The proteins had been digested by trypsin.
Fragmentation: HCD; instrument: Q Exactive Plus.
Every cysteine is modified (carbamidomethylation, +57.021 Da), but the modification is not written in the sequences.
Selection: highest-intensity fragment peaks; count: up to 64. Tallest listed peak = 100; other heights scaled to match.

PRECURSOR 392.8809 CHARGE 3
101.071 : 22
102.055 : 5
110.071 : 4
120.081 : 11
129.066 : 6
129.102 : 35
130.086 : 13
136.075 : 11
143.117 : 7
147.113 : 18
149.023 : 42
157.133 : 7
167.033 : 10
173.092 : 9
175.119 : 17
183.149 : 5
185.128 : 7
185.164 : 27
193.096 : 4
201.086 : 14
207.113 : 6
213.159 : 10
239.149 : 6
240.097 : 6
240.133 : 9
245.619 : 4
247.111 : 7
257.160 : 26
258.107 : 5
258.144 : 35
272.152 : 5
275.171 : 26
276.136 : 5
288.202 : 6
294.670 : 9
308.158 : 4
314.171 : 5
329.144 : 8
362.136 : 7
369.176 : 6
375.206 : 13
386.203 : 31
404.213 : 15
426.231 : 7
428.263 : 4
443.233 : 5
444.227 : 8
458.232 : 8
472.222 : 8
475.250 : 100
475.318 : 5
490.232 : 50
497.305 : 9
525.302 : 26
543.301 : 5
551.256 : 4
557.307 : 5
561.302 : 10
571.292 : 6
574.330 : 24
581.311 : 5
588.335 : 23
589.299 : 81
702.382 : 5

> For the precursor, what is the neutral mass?
1175.621 Da; that is (m/z − 1.00728) times 3.

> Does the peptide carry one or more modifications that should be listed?
Yes (oxidation on M2).

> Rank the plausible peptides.
KM[Oxidation]VDVLAEQK
Probability: 99%

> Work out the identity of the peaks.
y1	147.113
y2	275.171
y3	404.213
y4	475.250
y5	588.335
y5++	294.670
b2	276.136
b3	375.206
b4	490.232
b4++	245.619
b5	589.299
b6	702.382
y1-H2O	129.102
y1-NH3	130.086
y2-H2O	257.160
y2-NH3	258.144
y3-H2O	386.203
b4-CH4SO	426.231
b4-H2O	472.222
b5-CH4SO	525.302
b5-H2O	571.292
a5	561.302
int(LA-CO)	157.133
int(AE-CO)	173.092
int(LA)	185.128
int(VL-CO)	185.164
int(AE)	201.086
int(VL)	213.159
int(EQ-H2O)	240.097
int(M[Oxidation]V)	247.111
int(EQ)	258.107
int(VDV)	314.171
int(AEQ)	329.144
int(M[Oxidation]VD)	362.136
imm(Q)	101.071
imm(E)	102.055

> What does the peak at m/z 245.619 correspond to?
Assignment for m/z 245.619: b4++, i.e. the first 4 residues (KMVD), charge 2+.

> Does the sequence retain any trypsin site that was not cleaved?
The count is 1, after K1.

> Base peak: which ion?
The identity of the m/z 475.250 peak is y4: the last 4 residues (AEQK), charge 1+.

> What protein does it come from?
Fructose-bisphosphate aldolase (AXG93_3457s1020, A0A176VZC8), residues 129 to 138; it is shared, with other genes numbering 1.